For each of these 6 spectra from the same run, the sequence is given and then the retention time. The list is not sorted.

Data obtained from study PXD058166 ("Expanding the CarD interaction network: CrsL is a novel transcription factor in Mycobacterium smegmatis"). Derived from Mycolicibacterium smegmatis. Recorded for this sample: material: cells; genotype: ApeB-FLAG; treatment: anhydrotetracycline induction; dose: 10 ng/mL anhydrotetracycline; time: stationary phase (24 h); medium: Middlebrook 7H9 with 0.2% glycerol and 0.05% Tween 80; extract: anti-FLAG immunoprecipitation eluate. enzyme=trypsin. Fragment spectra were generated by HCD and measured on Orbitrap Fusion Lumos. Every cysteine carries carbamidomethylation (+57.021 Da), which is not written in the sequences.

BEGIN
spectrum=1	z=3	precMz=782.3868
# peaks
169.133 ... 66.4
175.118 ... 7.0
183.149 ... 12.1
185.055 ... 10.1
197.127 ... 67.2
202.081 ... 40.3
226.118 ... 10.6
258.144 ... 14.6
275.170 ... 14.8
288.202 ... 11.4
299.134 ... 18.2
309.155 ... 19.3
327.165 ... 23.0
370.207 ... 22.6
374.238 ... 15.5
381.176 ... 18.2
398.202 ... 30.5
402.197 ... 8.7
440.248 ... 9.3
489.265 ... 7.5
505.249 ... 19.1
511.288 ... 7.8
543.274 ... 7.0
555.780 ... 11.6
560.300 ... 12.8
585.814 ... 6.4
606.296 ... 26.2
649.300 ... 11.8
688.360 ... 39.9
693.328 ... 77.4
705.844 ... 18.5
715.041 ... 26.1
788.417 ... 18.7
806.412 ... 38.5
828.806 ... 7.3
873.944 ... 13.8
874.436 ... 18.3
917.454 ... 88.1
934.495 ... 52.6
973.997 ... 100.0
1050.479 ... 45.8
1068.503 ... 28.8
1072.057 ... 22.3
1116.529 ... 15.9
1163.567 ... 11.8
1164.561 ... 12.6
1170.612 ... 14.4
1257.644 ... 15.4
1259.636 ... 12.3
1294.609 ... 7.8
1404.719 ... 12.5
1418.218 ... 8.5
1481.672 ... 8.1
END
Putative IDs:
1) IPGATPEKAGEMLDELSTGWSR [99%]
Fragment ions:
m/z 175.118: y1
m/z 183.149: a2
m/z 226.118: int PGA
m/z 327.165: int PGAT
m/z 440.248: b5
m/z 505.249: y4
m/z 606.296: y5
m/z 693.328: y6
m/z 705.844: b14++
m/z 806.412: y7
m/z 1050.479: y9
m/z 1116.529: y21++
m/z 1163.567: y10
m/z 1164.561: b12-H2O
m/z 1294.609: y11
tR = 55.6 min

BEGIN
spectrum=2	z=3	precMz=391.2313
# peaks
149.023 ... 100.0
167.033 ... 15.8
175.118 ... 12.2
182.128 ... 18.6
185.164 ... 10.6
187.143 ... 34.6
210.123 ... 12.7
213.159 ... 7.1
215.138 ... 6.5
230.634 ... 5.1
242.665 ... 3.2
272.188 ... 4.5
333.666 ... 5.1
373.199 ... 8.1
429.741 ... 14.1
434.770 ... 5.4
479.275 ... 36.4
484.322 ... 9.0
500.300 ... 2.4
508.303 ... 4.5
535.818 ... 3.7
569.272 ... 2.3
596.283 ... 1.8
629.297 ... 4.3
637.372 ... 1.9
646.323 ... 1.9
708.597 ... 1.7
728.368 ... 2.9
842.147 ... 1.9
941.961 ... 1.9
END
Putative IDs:
1) TLVLVGERER [99%]
Fragment ions:
m/z 175.118: y1
m/z 187.143: a2
m/z 215.138: b2
m/z 230.634: y3++
m/z 373.199: y6++
m/z 429.741: y7++
m/z 479.275: y8++
m/z 535.818: y9++
m/z 629.297: y5-NH3
m/z 646.323: y5
m/z 728.368: y6-NH3
tR = 22.3 min

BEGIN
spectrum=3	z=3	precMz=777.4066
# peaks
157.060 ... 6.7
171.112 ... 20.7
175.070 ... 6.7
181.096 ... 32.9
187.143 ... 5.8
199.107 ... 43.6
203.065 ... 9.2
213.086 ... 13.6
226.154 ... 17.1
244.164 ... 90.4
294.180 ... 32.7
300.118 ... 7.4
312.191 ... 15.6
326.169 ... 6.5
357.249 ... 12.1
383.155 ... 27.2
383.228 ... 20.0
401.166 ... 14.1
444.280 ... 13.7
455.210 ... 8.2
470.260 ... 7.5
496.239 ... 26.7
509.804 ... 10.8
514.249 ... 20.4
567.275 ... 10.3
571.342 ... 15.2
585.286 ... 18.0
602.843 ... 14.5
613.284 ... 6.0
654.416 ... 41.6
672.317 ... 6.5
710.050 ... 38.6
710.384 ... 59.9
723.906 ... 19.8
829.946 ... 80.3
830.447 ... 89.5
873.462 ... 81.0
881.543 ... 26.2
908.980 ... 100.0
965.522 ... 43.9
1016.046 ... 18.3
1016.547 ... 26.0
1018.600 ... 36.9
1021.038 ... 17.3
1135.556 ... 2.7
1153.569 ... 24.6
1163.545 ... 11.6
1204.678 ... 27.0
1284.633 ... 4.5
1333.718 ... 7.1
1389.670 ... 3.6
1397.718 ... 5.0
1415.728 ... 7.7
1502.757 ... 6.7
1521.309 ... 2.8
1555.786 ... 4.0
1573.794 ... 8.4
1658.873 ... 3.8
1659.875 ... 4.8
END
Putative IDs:
1) SDPTLASPDLEWHVQPLSLPK [99%]
Fragment ions:
m/z 171.112: int PT-CO
m/z 175.070: a2
m/z 181.096: int PT-H2O
m/z 199.107: int PT
m/z 203.065: b2
m/z 213.086: int DP
m/z 226.154: y2-H2O
m/z 244.164: y2
m/z 294.180: int PTL-H2O
m/z 300.118: b3
m/z 312.191: int PTL
m/z 326.169: int PDL
m/z 357.249: y3
m/z 383.155: b4-H2O
m/z 383.228: y7-NH3++
m/z 401.166: b4
m/z 444.280: y4
m/z 455.210: int PDLE
m/z 470.260: int PTLAS
m/z 496.239: b5-H2O
m/z 509.804: y9++
m/z 514.249: b5
m/z 567.275: b6-H2O
m/z 585.286: b6
m/z 602.843: y10++
m/z 654.416: y6
m/z 672.317: b7
m/z 710.050: y19+++
m/z 710.384: y19+++ M+1
m/z 723.906: y12++
m/z 829.946: y14++
m/z 830.447: y14++ M+1
m/z 873.462: y15++
m/z 881.543: y8
m/z 908.980: y16++
m/z 965.522: y17++
m/z 1016.046: y18++
m/z 1016.547: y18++ M+1
m/z 1018.600: y9
m/z 1204.678: y10
m/z 1333.718: y11
m/z 1658.873: y14
m/z 1659.875: y14 M+1
tR = 56.4 min

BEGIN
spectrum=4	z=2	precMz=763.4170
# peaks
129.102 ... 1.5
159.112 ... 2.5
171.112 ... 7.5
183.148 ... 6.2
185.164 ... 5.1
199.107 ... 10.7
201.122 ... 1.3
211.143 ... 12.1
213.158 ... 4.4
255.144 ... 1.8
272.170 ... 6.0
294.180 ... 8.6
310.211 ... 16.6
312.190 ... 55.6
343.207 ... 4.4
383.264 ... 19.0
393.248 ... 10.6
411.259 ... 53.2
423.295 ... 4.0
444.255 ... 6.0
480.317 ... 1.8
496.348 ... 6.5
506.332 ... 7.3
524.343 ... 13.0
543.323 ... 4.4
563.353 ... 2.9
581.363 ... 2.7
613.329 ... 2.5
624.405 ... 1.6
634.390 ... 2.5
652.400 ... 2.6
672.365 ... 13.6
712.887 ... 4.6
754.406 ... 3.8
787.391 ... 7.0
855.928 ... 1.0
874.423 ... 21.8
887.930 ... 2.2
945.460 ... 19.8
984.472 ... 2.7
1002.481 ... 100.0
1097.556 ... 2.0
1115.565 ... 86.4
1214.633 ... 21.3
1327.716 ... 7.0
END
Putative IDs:
1) TPLVIGASDEVTAPR [99%]
Fragment ions:
m/z 171.112: a2
m/z 183.148: int PL-CO
m/z 185.164: int LV-CO
m/z 199.107: b2
m/z 201.122: int VT
m/z 211.143: int PL
m/z 213.158: int LV
m/z 255.144: y2-NH3
m/z 272.170: y2
m/z 294.180: b3-H2O
m/z 310.211: int PLV
m/z 312.190: b3
m/z 343.207: y3
m/z 383.264: a4
m/z 393.248: b4-H2O
m/z 411.259: b4
m/z 423.295: int PLVI
m/z 444.255: y4
m/z 480.317: int PLVIG
m/z 496.348: a5
m/z 506.332: b5-H2O
m/z 524.343: b5
m/z 543.323: y5
m/z 563.353: b6-H2O
m/z 581.363: b6
m/z 624.405: a7
m/z 634.390: b7-H2O
m/z 652.400: b7
m/z 672.365: y6
m/z 712.887: y14++
m/z 754.406: prec-H2O++
m/z 787.391: y7
m/z 874.423: y8
m/z 945.460: y9
m/z 984.472: y10-H2O
m/z 1002.481: y10
m/z 1097.556: y11-H2O
m/z 1115.565: y11
m/z 1214.633: y12
m/z 1327.716: y13
tR = 38.4 min

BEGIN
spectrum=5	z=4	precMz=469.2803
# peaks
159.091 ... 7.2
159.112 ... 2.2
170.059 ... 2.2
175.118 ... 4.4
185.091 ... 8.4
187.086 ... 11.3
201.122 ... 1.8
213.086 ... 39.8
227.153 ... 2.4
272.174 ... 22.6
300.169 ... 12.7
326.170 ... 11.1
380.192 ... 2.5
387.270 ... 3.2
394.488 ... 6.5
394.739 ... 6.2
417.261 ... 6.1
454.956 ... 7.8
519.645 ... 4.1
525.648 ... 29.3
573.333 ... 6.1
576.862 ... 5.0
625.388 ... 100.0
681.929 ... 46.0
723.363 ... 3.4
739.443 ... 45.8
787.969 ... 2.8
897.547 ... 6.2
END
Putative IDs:
1) LWPDLPVRPVKGEVLR [99%]
Fragment ions:
m/z 159.091: W immonium
m/z 175.118: y1
m/z 185.091: int PD-CO
m/z 213.086: int PD
m/z 272.174: a2
m/z 300.169: b2
m/z 326.170: int PDL
m/z 387.270: y3
m/z 394.488: y14++++
m/z 394.739: y14++++ M+1
m/z 417.261: y11+++
m/z 454.956: y12+++
m/z 525.648: y14+++
m/z 573.333: y5
m/z 576.862: y10++
m/z 625.388: y11++
m/z 681.929: y12++
m/z 739.443: y13++
m/z 787.969: y14++
m/z 897.547: y8
tR = 42.1 min

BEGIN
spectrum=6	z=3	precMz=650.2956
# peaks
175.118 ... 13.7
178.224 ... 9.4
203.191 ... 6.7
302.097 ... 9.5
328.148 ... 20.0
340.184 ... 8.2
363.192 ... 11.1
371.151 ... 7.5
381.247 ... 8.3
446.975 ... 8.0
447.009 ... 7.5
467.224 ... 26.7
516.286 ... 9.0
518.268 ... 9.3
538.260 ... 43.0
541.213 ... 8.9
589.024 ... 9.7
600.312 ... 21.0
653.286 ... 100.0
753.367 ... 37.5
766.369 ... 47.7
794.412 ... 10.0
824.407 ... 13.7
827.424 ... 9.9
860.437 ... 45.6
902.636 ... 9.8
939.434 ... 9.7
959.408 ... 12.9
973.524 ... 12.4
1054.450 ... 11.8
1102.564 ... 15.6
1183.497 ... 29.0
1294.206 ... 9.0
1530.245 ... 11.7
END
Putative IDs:
1) SGVCHIVADDELDAYER [99%]
Fragment ions:
m/z 175.118: y1
m/z 302.097: int ADD
m/z 467.224: y3
m/z 538.260: y4
m/z 541.213: b5
m/z 653.286: y5
m/z 753.367: b7
m/z 766.369: y6
m/z 824.407: b8
m/z 939.434: b9
m/z 1054.450: b10
m/z 1183.497: b11
tR = 35.1 min